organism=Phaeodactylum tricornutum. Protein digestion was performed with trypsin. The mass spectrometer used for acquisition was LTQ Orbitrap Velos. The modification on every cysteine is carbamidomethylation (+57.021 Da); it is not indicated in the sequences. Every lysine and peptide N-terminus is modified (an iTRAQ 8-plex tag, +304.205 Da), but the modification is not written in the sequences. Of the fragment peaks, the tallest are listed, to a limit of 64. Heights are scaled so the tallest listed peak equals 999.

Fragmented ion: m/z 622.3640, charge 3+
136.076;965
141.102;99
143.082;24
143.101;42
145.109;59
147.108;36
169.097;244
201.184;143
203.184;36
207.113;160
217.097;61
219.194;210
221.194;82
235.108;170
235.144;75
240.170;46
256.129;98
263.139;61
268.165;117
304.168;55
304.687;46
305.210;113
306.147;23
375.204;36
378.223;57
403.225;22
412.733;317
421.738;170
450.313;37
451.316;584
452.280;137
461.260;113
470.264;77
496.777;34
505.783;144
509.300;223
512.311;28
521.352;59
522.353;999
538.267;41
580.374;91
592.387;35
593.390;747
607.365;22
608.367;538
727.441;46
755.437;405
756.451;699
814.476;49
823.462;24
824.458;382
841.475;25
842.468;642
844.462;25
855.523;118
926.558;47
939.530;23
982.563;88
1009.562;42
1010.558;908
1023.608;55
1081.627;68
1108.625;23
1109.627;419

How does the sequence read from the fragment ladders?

Taking the precursor at m/z 622.3640 with its charge of 3+, we get a neutral mass of 1864.070 Da.

With water plus a proton (19.018) as the starting point, the y ladder from the C-terminus reads:
y1 451.316: +432.298 = K(+304.21)
y2 522.353: +71.037 = A
y3 593.390: +71.037 = A
y4 756.451: +163.061 = Y
y5 855.523: +99.072 = V
y6 926.558: +71.035 = A
y7 1023.608: +97.050 = P
Delta mass, final y ion to intact peptide (MH+): 841.47 = a gap of unknown composition

Series: b; read from: N-terminus; start: a proton (1.007):
b1 452.280: +451.273 = F with the terminal +304.21
b2 509.300: +57.020 = G
b3 608.367: +99.067 = V
b4 755.437: +147.070 = F
b5 842.468: +87.031 = S
b7 1010.558: +168.090 = a gap that fits A + P (order open)
b8 1109.627: +99.069 = V

Peptide matched to the spectrum: FGVFSPAVYAAK, computed mass 1864.071 Da.

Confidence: 0.99
What each peak is: 522.353 [y2], 136.076 [imm Y], 1010.558 [b7], 593.390 [y3], 756.451 [y4], 842.468 [b5], 451.316 [y1], 608.367 [b3], 1109.627 [b8], 755.437 [b4], 824.458 [b5-H2O], 169.097 [internal PA], 509.300 [b2], 235.108 [internal FS], 207.113 [internal FS-CO], 452.280 [b1], 855.523 [y5], 268.165 [internal PAV], 305.210 [whole tag], 141.102 [internal PA-CO], 256.129 [internal SPA], 580.374 [a3], 982.563 [a7], 235.144 [internal VY-CO], 1081.627 [a8], 263.139 [internal VY], 217.097 [internal FS-H2O], 1023.608 [y7], 814.476 [a5], 926.558 [y6], 727.441 [a4], 512.311 [y7^2], 143.082 [internal AA]